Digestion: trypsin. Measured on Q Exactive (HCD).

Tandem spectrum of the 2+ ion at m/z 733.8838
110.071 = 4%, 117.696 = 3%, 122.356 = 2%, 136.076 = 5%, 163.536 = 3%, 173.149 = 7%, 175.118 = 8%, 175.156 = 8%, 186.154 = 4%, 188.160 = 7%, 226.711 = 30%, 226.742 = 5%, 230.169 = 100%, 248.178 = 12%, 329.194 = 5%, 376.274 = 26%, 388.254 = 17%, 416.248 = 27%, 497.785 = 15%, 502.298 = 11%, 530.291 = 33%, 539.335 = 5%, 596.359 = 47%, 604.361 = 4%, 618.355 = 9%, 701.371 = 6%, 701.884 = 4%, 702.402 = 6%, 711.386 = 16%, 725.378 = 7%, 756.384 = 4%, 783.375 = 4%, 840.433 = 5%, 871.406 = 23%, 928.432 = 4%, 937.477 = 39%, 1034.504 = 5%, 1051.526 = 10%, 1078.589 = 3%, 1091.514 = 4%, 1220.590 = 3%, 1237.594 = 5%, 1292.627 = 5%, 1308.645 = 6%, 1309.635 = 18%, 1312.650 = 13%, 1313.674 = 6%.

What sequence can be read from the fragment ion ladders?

The uncharged mass of the precursor at m/z 733.8838 (2+) is 1465.753 Da.

y ions: C-terminus first, starting mass water plus a proton (19.018):
y1 376.274: +357.256 = K(+229.16)
y2 539.335: +163.061 = Y
y3 596.359: +57.024 = G
y4 711.386: +115.027 = D
y5 840.433: +129.047 = E
y6 937.477: +97.044 = P
y7 1051.526: +114.049 = N
Final y -> MH+: 415.23 = W with the terminal +229.16

b series (read from the N-terminus; start 1.007, a proton):
b1 416.248: +415.241 = W with the terminal +229.16
b2 530.291: +114.043 = N
b4 756.384: +226.093 = a gap consistent with E + P
b5 871.406: +115.022 = D
b6 928.432: +57.026 = G
From the final b ion to the whole peptide (MH+ minus water): 520.32 = a gap consistent with K(+229.16) + Y

Sequence matched: (+229.16)-WNPEDGYK(+229.16) (theoretical mass 1465.761 Da).

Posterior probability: 99%
Peaks accounted for: 376.274 -> y1, 539.335 -> y2, 596.359 -> y3, 711.386 -> y4, 840.433 -> y5, 937.477 -> y6, 1051.526 -> y7, 416.248 -> b1, 530.291 -> b2, 756.384 -> b4, 871.406 -> b5, 928.432 -> b6, 1034.504 -> y7-NH3, 388.254 -> a1, 502.298 -> a2, 725.378 -> precursor-NH3^2, 136.076 -> imm. Y, 230.169 -> intact tag